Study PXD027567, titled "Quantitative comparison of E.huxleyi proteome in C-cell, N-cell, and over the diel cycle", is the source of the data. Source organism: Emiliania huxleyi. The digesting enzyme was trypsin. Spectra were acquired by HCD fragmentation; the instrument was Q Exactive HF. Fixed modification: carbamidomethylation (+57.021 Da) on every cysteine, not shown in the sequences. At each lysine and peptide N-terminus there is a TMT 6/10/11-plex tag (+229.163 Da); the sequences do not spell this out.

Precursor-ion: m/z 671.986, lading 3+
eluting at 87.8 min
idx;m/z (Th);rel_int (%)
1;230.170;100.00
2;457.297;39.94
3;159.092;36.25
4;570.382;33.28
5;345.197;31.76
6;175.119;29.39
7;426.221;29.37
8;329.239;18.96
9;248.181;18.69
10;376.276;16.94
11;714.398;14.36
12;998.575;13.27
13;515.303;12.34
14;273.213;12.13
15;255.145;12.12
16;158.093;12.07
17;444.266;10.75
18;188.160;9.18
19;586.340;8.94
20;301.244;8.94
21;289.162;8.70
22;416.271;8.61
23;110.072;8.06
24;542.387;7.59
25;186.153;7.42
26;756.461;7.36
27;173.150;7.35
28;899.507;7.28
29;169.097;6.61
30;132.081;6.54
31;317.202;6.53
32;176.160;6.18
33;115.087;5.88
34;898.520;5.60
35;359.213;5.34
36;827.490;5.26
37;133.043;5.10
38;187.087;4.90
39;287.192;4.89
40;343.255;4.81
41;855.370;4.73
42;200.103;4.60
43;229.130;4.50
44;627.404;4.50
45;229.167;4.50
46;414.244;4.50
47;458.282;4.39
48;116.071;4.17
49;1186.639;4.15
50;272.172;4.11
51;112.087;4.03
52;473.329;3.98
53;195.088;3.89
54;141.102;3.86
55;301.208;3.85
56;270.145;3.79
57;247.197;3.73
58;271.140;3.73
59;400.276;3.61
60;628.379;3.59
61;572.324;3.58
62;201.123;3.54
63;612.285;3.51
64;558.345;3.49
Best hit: VQLWACGDGGEADHGGR
Probability: 99%
Modifications: only the fixed ones
Intensity explained: 52%
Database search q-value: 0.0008
Residues the ladder does not order: C6-D8, G9-E11, A12-D13
Fragment ions: {"y1": 175.119, "y3": 289.162, "y4": 426.221, "y6": 612.285, "y9": 855.370, "b1": 329.239, "b2": 457.297, "b3": 570.382, "b4": 756.461, "b5": 827.490, "y1-NH3": 158.093, "a1": 301.244, "a3": 542.387, "H immonium": 110.072, "R-NH3 immonium": 112.087, "C(cam) immonium": 133.043, "W immonium": 159.092, "intact tag": 230.170}
Probably mixed in: DVAAQIAAQAR, 2+, precursor 671.89. Ions: b2 444.266, b3 515.303, b4 586.340, b5 714.398, b7 898.520, y9 899.507, y10 998.575